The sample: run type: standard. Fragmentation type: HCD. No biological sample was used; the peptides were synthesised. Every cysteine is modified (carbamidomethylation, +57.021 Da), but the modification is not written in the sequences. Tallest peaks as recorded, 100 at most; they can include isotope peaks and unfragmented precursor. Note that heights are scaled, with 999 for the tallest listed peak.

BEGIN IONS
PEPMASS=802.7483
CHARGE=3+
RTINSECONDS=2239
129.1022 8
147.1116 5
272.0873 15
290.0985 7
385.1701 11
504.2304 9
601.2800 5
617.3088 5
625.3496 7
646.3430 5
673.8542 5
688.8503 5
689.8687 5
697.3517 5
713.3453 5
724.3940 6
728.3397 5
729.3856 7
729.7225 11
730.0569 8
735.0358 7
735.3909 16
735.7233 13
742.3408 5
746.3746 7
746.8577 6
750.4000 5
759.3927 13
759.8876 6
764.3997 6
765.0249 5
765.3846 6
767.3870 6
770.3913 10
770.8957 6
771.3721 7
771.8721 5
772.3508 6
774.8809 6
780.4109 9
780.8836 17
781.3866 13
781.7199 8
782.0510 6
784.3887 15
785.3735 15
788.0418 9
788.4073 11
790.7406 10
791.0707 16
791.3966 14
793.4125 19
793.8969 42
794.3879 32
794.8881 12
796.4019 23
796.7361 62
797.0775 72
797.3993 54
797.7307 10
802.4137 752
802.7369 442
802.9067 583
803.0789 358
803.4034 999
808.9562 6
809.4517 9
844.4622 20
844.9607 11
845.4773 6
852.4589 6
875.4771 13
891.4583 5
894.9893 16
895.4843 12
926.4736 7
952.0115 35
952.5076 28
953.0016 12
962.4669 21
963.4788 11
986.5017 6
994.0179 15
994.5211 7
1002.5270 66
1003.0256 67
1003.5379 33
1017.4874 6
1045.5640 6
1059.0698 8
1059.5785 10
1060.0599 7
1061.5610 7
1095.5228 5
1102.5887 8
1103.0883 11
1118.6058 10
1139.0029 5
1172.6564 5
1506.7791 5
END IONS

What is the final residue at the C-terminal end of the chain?
Lysine, symbol K.

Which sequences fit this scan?
DSSLTNTAVQSKLVSSFQQHTK, 99%

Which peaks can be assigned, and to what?
147.1116	y1+
788.4073	y6+
962.4669	y8+
759.3927	y13++
808.9562	y14++
844.4622	y15++
894.9893	y16++
952.0115	y17++
1002.5270	y18++
1059.0698	y19++
1102.5887	y20++
735.3909	y20+++
764.3997	y21+++
290.0985	b3+
504.2304	b5+
1017.4874	b10+
129.1022	y1-H2O+
770.3913	y6-H2O+
771.3721	y6-NH3+
750.4000	y13-H2O++
994.0179	y18-NH3++
272.0873	b3-H2O+
385.1701	b4-H2O+
772.3508	b8-H2O+
796.7361	precursor-H2O+++
735.7233	y20+++ isotope
759.8876	y13++ isotope
797.0775	precursor-H2O+++ isotope
809.4517	y14++ isotope
844.9607	y15++ isotope
895.4843	y16++ isotope
952.5076	y17++ isotope
953.0016	y17++ 2nd isotope
963.4788	y8+ isotope
994.5211	y18-NH3++ isotope
1003.0256	y18++ isotope
1059.5785	y19++ isotope
1103.0883	y20++ isotope